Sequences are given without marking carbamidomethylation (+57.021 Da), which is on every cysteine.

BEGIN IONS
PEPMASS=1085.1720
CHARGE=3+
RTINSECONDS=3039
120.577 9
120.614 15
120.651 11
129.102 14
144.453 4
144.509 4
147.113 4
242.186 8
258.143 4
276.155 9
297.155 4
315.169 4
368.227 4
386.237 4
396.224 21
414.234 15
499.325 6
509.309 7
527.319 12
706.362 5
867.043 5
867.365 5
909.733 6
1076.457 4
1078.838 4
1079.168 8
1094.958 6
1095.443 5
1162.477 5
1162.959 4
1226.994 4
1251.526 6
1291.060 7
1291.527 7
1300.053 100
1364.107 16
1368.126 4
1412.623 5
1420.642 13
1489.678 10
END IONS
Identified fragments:
ion	m/z
y1 +K	147.113
y2 +E	276.155
y17^2	1094.958
y20^2 +PTD	1251.526
y21^2 +P	1300.053
y22^2 +K	1364.107
y23^2 +I	1420.642
b4	315.169
b5 +V	414.234
b6 +I	527.319
b26^2	1489.678
y1-H2O	129.102
y2-H2O	258.143
y21-H2O^2	1291.060
y21-NH3^2	1291.527
b4-H2O	297.155
b5-H2O	396.224
b6-H2O	509.309
b8-NH3^2	368.227
a5	386.237
a6	499.325
prec-H2O^3	1079.168
internal-IK	242.186
Possible identities:
  GGLSVIKPPTDEQQQRPQEEEEEEEDEK	fairly high, 90%
PTMs: none
Formula: C134H213N37O57
Calculated monoisotopic mass: 3252.4906 Da
Share of listed intensity explained: 75%
Bond coverage: 8 of 27
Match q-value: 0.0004
Order not fixed by the main ion series: G1-S4, P9-D11, E12-D26

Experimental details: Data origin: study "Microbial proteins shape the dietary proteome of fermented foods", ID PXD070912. Sample conditions: material: tempeh; extract: SDS lysate, S-Trap tryptic peptides. Cleaved with trypsin. MS2 spectra: HCD, acquired on Orbitrap Exploris 480.